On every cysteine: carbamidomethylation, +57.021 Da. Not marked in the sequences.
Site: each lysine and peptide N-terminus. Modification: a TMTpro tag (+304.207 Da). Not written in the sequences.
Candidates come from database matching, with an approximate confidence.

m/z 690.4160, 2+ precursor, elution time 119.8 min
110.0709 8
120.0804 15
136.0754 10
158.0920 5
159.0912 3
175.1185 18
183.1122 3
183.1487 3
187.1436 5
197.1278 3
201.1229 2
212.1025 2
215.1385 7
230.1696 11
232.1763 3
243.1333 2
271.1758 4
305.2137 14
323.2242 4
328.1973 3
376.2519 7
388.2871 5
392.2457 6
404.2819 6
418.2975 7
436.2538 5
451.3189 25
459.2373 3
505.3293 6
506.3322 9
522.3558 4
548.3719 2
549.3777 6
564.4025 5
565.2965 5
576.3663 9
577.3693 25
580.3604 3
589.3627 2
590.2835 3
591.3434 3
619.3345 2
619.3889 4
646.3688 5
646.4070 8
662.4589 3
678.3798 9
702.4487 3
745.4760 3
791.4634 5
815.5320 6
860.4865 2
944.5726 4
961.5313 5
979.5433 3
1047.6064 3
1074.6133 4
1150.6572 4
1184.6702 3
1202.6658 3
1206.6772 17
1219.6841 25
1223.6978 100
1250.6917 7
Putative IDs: {"MEILSTLLR": "firm"}
Mods: only the fixed ones
Error: -0.3 ppm
Backbone bonds with an ion: 6 of 8
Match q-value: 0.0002
Fragment annotation: {"158.0920": "y(1)-NH3", "175.1185": "y(1)", "271.1758": "y(2)-NH3", "305.2137": "intact tag", "436.2538": "b(1)", "565.2965": "b(2)", "589.3627": "y(5)", "678.3798": "b(3)", "702.4487": "y(6)", "791.4634": "b(4)", "815.5320": "y(7)", "860.4865": "b(5)-H2O", "944.5726": "y(8)", "961.5313": "b(6)-H2O", "979.5433": "b(6)", "1074.6133": "b(7)-H2O"}

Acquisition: The sample derives from Mus musculus. Conditions of this sample: material: chondrocytes; extract: total protein (unenriched); fraction: 01. The protein sample was treated with trypsin for digestion. The instrument in this experiment was Orbitrap Fusion Lumos.